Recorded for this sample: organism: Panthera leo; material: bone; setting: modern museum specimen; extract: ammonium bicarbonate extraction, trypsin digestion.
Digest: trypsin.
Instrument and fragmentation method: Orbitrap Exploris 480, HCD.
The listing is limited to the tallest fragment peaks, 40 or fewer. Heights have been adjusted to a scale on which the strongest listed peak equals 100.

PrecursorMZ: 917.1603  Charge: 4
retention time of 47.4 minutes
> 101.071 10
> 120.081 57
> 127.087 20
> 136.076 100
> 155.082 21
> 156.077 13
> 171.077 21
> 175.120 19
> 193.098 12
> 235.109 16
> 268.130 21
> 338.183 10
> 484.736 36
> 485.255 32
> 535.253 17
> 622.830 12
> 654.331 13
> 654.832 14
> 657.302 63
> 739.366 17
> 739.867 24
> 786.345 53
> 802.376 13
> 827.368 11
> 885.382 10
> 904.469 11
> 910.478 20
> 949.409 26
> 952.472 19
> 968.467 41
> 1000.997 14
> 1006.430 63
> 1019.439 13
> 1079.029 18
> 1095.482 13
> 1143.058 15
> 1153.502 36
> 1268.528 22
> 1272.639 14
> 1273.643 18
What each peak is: no ion series assigned
Matches: no confident match
Neutral mass: 3664.612 Da